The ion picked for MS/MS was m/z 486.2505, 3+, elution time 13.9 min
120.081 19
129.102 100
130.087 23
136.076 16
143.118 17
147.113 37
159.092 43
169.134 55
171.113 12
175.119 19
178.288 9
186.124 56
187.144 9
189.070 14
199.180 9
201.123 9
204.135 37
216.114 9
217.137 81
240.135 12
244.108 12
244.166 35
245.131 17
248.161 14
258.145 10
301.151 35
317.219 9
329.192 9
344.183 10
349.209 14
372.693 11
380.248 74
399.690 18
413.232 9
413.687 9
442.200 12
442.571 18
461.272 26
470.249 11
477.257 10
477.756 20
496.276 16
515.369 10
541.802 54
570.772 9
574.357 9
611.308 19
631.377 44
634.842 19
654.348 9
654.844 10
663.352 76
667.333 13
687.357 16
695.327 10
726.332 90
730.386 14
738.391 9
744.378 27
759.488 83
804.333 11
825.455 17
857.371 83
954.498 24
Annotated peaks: 147.113 -> y1 +K; 204.135 -> y2 +G; 317.219 -> y3 +L; 461.272 -> y5 +GS; 574.357 -> y6 +L; 631.377 -> y7 +G; 825.455 -> y9 +GH; 413.232 -> y9++; 954.498 -> y10 +E; 477.756 -> y10++; 541.802 -> y11++ +K; 634.842 -> y12++ +W; 663.352 -> y13++ +G; 442.571 -> y13+++; 189.070 -> b2 +MG; 413.687 -> b7++; 442.200 -> b8++ +G; 570.772 -> b11++ +LGS; 129.102 -> y1-H2O; 130.087 -> y1-NH3; 186.124 -> y2-H2O; 654.348 -> y13-H2O++; 654.844 -> y13-NH3++; 240.135 -> int. LGS-H2O; 258.145 -> int. LGS; 159.092 -> immonium W
Likeliest peptide: MGWKEGHGLGSLGK [0.99]
Precursor error: +0.3 ppm
Intensity explained: 43%
Cleavages seen: 11 of 13
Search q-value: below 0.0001
Organism: Mus musculus
Residues the ladder does not order: G6-H7, G10-S11

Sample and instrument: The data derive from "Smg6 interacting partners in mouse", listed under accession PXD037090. The sample under study is from Mus musculus. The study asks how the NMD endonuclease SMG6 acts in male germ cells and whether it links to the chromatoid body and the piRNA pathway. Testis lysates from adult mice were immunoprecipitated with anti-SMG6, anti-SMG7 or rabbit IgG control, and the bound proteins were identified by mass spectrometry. The sample: material: chromatoid body from testis; genotype: control (Smg6 floxed, Ngn3-Cre negative); extract: DDX4 immunoprecipitation (chromatoid body isolation). The protease here was trypsin. The instrument was LTQ Orbitrap Elite, and the fragmentation method was HCD.